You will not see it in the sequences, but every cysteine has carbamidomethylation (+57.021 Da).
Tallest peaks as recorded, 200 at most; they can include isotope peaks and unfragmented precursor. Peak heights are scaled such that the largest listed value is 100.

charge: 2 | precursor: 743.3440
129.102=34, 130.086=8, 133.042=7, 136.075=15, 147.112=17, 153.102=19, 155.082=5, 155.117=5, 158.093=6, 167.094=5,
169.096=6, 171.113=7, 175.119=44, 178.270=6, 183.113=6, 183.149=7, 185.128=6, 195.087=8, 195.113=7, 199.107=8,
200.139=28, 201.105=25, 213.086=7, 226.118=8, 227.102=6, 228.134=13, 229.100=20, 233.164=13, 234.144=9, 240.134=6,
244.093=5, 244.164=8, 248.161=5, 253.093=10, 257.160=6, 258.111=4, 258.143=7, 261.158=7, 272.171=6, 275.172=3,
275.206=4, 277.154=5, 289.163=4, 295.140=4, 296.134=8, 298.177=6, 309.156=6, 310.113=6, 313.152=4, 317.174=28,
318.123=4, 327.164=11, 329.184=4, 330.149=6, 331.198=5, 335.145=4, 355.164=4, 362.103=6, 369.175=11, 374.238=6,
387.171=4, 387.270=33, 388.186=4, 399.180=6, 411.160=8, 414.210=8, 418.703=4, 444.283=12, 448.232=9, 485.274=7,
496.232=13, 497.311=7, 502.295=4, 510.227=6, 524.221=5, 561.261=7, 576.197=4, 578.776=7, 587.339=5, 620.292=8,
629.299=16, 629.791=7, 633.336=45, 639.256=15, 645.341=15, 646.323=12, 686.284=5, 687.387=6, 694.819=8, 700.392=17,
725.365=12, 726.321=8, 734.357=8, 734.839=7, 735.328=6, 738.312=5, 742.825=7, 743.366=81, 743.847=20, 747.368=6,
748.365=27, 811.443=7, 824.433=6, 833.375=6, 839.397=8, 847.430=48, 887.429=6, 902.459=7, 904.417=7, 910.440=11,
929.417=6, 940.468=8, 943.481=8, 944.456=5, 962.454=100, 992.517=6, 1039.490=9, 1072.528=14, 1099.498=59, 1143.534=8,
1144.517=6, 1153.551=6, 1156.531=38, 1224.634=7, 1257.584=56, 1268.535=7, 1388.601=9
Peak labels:
158.093,y1-NH3
167.094,internal-GH-CO
175.119,y1
195.087,internal-GH
201.105,a2
229.100,b2
253.093,internal-HD
257.160,y2-NH3
296.134,internal-TGH
310.113,internal-GHD
330.149,b3
362.103,internal-DMD
387.171,b4
387.270,y3
411.160,internal-TGHD
485.274,y4-NH3
496.232,a5
502.295,y4
524.221,b5
578.776,y10^2+
620.292,y11-H2O^2+
629.299,y11^2+
633.336,y5
639.256,b6
694.819,y12^2+
734.839,prec-NH3^2+
738.312,b7
748.365,y6
847.430,y7
944.456,y8-H2O
962.454,y8
1099.498,y9
1156.531,y10
1257.584,y11
1388.601,y12
Call: PMTGHDVDMDLVR
Chance of being right: 0.99
Modifications: none
Theoretical neutral mass: 1484.6752 Da
Precursor mass error: -1.2 ppm
Matched intensity: 45%
Bond coverage: 11 of 12
Precursor neutral mass: 1484.673 Da

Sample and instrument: Enzymatic digestion was performed using trypsin. Recorded on Orbitrap Fusion Lumos.